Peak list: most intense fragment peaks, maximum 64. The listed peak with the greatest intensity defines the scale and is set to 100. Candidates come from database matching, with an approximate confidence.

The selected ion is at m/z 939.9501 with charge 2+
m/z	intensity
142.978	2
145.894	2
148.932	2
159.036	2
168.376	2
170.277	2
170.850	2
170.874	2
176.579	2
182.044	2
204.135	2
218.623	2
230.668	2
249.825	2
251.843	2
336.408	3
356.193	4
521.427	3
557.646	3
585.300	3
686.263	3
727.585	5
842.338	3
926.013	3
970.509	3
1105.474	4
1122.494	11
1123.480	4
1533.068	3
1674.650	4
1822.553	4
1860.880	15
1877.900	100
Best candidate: KDTVEAIQEEETSSQGK (low)
Neutral mass: 1877.886 Da
Peaks accounted for: 204.135 -> y2, 1105.474 -> y10-NH3, 1122.494 -> y10

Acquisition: The sample material stems from Mus musculus. Sample details: material: RNA pull-down eluate from differentiated neuronal cell lysate; extract: desthiobiotinylated RNA affinity purification. The protease used was trypsin. Analysis was carried out on Q Exactive HF. Multiply charged fragments may be listed at their singly charged m/z, since the data were charge-deconvoluted.